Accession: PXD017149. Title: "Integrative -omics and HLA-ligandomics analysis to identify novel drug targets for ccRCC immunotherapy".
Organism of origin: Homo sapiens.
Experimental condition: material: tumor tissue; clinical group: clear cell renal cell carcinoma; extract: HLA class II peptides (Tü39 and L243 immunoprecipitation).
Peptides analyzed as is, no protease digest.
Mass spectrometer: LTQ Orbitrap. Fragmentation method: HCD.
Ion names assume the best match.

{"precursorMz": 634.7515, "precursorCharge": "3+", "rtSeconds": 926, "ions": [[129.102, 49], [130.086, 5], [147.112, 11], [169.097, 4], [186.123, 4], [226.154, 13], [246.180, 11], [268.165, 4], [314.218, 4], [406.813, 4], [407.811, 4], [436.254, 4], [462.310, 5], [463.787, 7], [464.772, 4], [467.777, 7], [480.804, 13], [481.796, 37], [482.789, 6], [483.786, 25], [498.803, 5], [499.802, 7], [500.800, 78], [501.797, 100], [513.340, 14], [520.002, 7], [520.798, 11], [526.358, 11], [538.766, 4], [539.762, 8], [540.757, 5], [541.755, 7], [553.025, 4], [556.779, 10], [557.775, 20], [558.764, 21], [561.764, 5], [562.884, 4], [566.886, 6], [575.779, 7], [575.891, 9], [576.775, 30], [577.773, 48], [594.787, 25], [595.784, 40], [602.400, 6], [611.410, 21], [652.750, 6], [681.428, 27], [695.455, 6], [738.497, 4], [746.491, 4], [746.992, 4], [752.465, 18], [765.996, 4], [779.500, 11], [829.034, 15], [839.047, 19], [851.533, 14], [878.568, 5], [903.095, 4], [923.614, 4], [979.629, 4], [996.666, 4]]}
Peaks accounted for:
ion	m/z
y1	147.112
y2	246.180
y5	513.340
y7	681.428
y8	752.465
y9	851.533
y10	979.629
y15(2+)	746.491
y17(2+)	839.047
y18(2+)	903.095
b2	226.154
b7	738.497
b9	923.614
b9(2+)	462.310
b10(2+)	526.358
b11(2+)	575.891
b12(2+)	611.410
b14(2+)	695.455
b16(2+)	779.500
b17(2+)	829.034
b18(2+)	878.568
y1-18	129.102
y1-17	130.086
b11-18(2+)	566.886
b12-18(2+)	602.400
internal VAP	268.165
internal KGK	314.218
internal PAPAV	436.254
y15(2+) isotope	746.992
Best match: PKGKKAKGKKVAPAPAVVK [near certain, 99%]
Elemental formula: C88H160N26O20
Calculated monoisotopic mass: 1901.2302 Da
Error: +1.3 ppm
Bond coverage: 12 of 18
Protein: Large ribosomal subunit protein eL8 (RPL7A, P62424)
Species: Homo sapiens
Measured neutral mass: 1901.233 Da
Order taken from the database: G3-K4, K5-K7, G8-K9, P13-A14, P15-A16